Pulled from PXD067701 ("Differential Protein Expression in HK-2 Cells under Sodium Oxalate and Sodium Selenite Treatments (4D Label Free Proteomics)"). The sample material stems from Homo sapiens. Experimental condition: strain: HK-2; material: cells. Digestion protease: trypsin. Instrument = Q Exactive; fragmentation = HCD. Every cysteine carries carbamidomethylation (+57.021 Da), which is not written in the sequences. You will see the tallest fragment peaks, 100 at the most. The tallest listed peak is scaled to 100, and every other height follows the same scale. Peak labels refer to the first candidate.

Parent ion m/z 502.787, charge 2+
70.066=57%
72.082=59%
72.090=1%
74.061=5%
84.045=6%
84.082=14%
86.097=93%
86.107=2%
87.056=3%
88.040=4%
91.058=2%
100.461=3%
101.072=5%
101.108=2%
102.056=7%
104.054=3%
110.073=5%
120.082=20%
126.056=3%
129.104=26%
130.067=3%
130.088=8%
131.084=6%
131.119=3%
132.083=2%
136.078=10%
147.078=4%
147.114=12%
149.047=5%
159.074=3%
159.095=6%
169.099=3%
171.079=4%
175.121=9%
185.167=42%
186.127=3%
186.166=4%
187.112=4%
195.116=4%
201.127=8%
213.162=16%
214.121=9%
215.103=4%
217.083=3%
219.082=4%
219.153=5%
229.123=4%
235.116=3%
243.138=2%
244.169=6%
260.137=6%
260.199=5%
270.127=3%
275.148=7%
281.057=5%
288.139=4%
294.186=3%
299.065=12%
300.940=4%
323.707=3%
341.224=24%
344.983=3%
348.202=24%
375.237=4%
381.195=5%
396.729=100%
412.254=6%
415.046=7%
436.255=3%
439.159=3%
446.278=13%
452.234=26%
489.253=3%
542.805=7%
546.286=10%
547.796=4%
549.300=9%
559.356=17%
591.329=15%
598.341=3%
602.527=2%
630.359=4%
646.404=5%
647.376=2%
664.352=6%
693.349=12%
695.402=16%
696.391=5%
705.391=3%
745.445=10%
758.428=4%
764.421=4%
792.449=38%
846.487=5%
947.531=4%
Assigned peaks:
  74.061 immonium T
  86.097 immonium L/I
  131.084 a(2)+
  159.074 b(2)+
  159.095 immonium W
  175.121 y(1)+
  375.237 y(3)+
  446.278 y(4)+
  559.356 y(5)+
  745.445 y(6)+
  846.487 y(7)+
Sequence: SATWLALSR (likely)
Neutral mass: 1003.559 Da